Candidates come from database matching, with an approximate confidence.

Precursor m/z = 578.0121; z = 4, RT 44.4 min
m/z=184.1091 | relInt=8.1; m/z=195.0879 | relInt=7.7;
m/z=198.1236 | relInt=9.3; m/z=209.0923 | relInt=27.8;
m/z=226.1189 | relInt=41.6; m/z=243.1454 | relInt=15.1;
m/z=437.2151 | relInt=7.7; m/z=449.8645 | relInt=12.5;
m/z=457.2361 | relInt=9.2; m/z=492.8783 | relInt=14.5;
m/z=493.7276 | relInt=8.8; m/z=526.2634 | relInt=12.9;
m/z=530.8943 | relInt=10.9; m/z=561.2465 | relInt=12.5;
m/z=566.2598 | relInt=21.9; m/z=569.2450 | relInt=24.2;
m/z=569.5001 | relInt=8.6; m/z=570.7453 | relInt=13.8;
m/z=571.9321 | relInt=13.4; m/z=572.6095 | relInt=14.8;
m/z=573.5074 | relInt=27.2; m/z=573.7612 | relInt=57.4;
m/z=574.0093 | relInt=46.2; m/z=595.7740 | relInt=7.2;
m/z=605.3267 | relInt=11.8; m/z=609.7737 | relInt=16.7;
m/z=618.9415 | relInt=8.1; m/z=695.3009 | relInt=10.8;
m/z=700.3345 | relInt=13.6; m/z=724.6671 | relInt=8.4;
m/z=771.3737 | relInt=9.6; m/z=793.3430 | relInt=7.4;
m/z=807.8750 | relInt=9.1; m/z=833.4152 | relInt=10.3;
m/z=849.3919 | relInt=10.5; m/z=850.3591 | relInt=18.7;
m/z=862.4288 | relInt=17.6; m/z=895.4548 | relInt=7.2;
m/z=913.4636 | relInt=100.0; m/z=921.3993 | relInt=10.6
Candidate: HGLEEEKEEHEENNSENKK - high, 99%
Mods: none
Theoretical neutral mass: 2308.0204 Da
Error: -0.5 ppm
Backbone bonds with an ion: 10 of 18
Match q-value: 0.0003
Order taken from the database: L3-E4, K7-H10, S15-K19
Fragment assignments:
605.3267  y5
833.4152  y7
807.8750  y13^2
724.6671  y18^3
195.0879  b2
437.2151  b4
566.2598  b5
695.3009  b6
609.7737  b10^2
449.8645  b11^3
492.8783  b12^3
530.8943  b13^3
573.5074  parent-18^4
573.7612  parent-17^4
574.0093  parent-17^4 iso1

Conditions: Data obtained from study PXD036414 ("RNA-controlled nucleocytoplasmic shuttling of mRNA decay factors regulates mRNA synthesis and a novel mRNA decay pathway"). The sample derives from Saccharomyces cerevisiae. The enzyme used for digestion was trypsin. Data were collected with HCD fragmentation on Q Exactive.